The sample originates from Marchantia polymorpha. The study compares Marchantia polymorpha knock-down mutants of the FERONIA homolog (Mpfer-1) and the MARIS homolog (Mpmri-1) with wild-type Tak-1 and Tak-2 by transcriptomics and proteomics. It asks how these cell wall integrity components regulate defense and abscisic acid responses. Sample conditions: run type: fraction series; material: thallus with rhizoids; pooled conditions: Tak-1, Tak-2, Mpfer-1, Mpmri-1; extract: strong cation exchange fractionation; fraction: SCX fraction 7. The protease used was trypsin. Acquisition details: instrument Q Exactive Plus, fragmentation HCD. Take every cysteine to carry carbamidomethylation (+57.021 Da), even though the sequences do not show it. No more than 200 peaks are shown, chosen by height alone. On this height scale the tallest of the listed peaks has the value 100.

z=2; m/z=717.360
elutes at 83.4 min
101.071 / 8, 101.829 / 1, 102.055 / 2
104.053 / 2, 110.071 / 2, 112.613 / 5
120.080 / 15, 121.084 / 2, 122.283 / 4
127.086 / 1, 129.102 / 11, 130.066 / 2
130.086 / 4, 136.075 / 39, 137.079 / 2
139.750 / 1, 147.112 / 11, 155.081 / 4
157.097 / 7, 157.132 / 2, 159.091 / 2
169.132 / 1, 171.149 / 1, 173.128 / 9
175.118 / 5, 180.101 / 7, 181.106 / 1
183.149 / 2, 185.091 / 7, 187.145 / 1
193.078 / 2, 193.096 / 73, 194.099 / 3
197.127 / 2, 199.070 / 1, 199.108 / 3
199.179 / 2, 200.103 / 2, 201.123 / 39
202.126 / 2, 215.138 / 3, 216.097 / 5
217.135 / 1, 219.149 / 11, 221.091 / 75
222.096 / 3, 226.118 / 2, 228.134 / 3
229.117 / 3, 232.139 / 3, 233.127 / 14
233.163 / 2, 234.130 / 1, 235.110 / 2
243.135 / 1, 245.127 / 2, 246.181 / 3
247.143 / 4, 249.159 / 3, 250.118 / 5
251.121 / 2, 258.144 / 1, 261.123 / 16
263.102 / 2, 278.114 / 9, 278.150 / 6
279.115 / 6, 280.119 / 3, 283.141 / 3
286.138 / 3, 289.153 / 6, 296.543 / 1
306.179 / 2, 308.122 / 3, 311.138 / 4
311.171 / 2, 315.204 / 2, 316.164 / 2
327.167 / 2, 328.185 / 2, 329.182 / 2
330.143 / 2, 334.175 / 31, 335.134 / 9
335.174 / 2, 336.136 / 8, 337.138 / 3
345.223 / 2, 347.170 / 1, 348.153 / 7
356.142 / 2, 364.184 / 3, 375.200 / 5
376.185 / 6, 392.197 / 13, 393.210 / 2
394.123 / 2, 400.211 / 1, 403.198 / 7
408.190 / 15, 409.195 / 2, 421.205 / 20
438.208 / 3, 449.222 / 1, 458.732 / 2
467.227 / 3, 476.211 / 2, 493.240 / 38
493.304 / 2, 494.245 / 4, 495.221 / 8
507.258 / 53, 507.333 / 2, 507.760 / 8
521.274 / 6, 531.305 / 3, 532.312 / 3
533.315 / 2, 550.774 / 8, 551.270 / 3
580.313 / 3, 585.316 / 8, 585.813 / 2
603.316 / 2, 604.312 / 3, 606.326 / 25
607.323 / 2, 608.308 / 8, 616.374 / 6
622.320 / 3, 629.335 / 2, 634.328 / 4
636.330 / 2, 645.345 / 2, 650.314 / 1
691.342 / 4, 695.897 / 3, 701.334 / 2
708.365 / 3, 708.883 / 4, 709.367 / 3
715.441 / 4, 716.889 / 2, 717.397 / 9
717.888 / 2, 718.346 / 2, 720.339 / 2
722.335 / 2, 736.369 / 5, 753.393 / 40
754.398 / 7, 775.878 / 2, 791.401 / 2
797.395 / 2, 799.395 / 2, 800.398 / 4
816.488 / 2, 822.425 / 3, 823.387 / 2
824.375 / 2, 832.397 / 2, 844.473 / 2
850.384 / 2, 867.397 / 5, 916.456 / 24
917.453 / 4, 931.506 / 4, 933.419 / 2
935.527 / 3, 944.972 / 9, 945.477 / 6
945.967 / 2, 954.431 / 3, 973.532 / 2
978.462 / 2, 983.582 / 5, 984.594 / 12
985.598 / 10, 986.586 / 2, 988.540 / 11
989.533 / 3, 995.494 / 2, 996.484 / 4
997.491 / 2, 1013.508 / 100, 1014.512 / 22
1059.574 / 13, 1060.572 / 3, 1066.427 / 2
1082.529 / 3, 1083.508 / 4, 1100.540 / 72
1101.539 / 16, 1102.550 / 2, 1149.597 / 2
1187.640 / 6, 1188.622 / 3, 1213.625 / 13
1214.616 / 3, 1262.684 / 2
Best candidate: GYISPYFITNMK (secure, 99%)
Molecular formula: C68H100N14O18S | Intensity explained: 67% | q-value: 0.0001
What each peak is:
ion	m/z
y8	1013.508
b2	221.091
a2	193.096
y9	1100.540
y8++	507.258
y6	753.393
Imm-Y	136.075
internal IS	201.123
y4	493.240
b3	334.175
y5	606.326
y7	916.456
y8 isotope	1014.512
b4	421.205
y9 isotope	1101.539
y2-NH3	261.123
Imm-F	120.080
internal PYF	408.190
y10	1213.625
y3	392.197
y1	147.112
y1-H2O	129.102
internal IS-CO	173.128
y9++	550.774
y8++ isotope	507.760
internal SPYF	495.221
internal SP-CO	157.097
internal SP	185.091
y6 isotope	754.398
internal SPY	348.153
b4-H2O	403.198
y2	278.150
internal PYFI	521.274
y6-NH3	736.369
internal TN	216.097
y7 isotope	917.453
y9-NH3	1083.508
y8-NH3	996.484
y4 isotope	494.245
internal YF	311.138
y1-NH3	130.086
a2 isotope	194.099
y9++ isotope	551.270
internal YF-CO	283.141
internal PYFIT	622.320
y9-H2O	1082.529
internal YIS	364.184
b2 isotope	222.096
internal IT	215.138
y5 isotope	607.323
y8-H2O	995.494
y4-NH3	476.211
y7++	458.732
a3	306.179
internal ITN	329.182
Imm-Y isotope	137.079
internal PYF isotope	409.195
internal IS isotope	202.126
Imm-M	104.053
b3-H2O	316.164
y8-NH3 isotope	997.491
internal IT-H2O	197.127
internal SPY-H2O	330.143
Imm-F isotope	121.084
y9 2nd isotope	1102.550
a4	393.210
internal ITN-H2O	311.171
internal IT-CO	187.145